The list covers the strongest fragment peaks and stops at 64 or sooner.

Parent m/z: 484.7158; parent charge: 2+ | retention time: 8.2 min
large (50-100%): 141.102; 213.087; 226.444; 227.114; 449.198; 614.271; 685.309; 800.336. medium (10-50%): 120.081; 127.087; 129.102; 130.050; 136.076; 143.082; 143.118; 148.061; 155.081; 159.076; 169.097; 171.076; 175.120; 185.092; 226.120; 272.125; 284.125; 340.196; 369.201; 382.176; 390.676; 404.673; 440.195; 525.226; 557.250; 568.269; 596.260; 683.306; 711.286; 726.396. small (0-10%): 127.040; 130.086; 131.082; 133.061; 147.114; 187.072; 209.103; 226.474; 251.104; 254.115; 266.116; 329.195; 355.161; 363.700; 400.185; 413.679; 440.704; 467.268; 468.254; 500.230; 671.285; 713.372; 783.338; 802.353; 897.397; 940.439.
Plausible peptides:
#1 APDAGGC[Carbamidomethyl]LHA, near certain
Modifications: carbamidomethylation on C7; Formula: C39H61N13O14S; Calculated monoisotopic mass: 967.4182 Da; Intensity explained: 56%; Bond coverage: 9 of 9; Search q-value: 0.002; From protein: Fibrinogen beta chain (FGB, P02675); Protein positions: 89-98; Species: Homo sapiens
Peak identities:
800.34	y8
449.20	y9²⁺
213.09	int(PD)
685.31	y7
141.10	a2
227.11	y2
614.27	y6
284.13	b3
185.09	int(PD-CO)
169.10	b2
557.25	y5
159.08	int(DA-CO)
440.20	b9²⁺
340.20	y3
187.07	int(DA)
209.10	y2-H2O
897.40	y9
266.12	b3-H2O
355.16	b4
500.23	y4

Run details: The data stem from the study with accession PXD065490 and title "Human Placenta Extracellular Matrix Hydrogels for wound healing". The sample was prepared from Homo sapiens. Placental ECM proteins extracted, trypsin digested, C18 desalted; label-free reverse-phase nanoLC (Vanquish Neo) on Orbitrap Exploris 480 with FAIMS Pro. Sample details: material: decellularized placental extracellular matrix. Protein cleavage by trypsin. Mass spectrometer used: Orbitrap Exploris 480.